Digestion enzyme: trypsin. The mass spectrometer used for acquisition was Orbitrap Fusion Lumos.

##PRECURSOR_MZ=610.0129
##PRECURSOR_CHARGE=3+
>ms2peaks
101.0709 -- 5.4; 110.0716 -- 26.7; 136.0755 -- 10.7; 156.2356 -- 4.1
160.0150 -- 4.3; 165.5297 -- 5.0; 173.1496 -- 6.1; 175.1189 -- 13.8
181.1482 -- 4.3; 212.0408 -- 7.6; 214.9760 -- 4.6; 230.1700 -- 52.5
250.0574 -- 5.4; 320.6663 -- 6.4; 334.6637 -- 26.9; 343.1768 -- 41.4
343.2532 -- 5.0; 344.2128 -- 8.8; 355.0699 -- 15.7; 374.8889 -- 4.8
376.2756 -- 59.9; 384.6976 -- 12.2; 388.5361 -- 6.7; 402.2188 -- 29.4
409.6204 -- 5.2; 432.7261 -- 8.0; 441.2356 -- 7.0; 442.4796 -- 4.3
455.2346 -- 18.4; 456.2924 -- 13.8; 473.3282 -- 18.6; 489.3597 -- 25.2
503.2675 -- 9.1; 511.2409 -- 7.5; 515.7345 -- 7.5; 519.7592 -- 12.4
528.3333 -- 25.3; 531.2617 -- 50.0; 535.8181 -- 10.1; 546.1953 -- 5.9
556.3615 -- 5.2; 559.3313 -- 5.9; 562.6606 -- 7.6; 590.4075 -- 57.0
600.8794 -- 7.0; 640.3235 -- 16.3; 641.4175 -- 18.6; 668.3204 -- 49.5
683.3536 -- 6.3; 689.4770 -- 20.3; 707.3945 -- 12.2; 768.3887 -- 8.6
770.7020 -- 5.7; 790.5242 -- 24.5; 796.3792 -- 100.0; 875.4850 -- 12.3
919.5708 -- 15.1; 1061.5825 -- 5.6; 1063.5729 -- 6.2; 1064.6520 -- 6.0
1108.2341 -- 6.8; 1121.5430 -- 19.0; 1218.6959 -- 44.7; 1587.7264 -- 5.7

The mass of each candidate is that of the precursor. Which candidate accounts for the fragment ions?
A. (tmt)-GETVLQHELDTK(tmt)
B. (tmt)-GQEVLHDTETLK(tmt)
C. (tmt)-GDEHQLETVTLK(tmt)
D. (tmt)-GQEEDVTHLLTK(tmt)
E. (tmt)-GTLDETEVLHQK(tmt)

C ((tmt)-GDEHQLETVTLK(tmt)). b and y ion matches: 1 for A, 4 for B, 13 for C, 3 for D and 1 for E.

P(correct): 99%
Explained peaks:
y1	376.28
y2	489.36
y3	590.41
y4	689.48
y5	790.52
y6	919.57
b2	402.22
b3	531.26
b4	668.32
b4++	334.66
b5	796.38
b6++	455.23
b7++	519.76
b7-NH3++	511.24
b8-H2O	1121.54
a3	503.27
a4	640.32
a5	768.39
imm. Q	101.07
imm. H	110.07
tag ion	230.17